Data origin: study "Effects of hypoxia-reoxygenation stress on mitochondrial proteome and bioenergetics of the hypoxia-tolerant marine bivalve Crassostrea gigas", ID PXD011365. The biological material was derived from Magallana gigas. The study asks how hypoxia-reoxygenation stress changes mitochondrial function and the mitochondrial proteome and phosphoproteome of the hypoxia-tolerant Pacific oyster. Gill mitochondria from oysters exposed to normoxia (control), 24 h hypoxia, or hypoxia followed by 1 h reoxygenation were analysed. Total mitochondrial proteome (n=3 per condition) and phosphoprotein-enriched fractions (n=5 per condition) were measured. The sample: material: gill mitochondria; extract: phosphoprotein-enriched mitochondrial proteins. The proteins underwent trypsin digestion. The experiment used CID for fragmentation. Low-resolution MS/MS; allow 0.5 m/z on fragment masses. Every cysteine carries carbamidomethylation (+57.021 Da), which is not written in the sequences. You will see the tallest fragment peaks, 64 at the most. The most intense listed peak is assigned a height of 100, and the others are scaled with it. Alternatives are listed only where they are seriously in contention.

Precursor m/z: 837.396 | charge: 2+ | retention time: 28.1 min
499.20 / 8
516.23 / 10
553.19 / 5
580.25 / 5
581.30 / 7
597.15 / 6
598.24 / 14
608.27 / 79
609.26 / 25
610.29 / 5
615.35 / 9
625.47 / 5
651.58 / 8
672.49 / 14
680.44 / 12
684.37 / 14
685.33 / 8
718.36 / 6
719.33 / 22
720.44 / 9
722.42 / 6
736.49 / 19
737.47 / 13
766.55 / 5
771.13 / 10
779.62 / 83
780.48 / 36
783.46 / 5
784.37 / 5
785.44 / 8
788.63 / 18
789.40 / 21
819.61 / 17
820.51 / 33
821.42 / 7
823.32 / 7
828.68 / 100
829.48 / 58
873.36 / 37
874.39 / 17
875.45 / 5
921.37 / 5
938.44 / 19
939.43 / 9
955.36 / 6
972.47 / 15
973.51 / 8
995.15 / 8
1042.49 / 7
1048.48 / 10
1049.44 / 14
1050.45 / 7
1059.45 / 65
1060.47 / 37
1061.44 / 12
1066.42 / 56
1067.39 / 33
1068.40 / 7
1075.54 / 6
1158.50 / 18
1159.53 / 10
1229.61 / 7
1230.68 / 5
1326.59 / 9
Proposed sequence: NSENAVSVHQPYNSK
Assignment confidence: 99%
Not ruled out: none
PTMs: none | Share of listed intensity explained: 61% | Bonds covered: 9 of 14 | Observed mass: 1672.777 Da | Stretches of unproven order: N1-E3, P11-Y12, N13-K15
Peak annotations: 828.68 = p-H2O++, 608.27 = y5+, 1059.45 = y9+, 1066.42 = b10+, 873.36 = y7+, 1060.47 = y9+ M+1, 1067.39 = b10+ M+1, 609.26 = y5+ M+1, 719.33 = y6-NH3+, 938.44 = b9+, 1158.50 = y10+, 874.39 = y7+ M+1, 972.47 = y8+, 1049.44 = b10-NH3+, 672.49 = y12++, 598.24 = b6-NH3+, 1159.53 = y10+ M+1, 1048.48 = b10-H2O+, 516.23 = b5+, 615.35 = b6+ or y11++, 939.43 = b9+ M+1, 1326.59 = b12+, 720.44 = y6-NH3+ M+1, 499.20 = b5-NH3+, 973.51 = y8+ M+1, 1042.49 = y9-NH3+, 1050.45 = b10-NH3+ M+1, 1229.61 = y11+, 718.36 = y6-H2O+, 597.15 = b6-H2O+, 955.36 = y8-NH3+, 784.37 = b8-NH3+, 921.37 = b9-NH3+, 783.46 = b8-H2O+, 1230.68 = y11+ M+1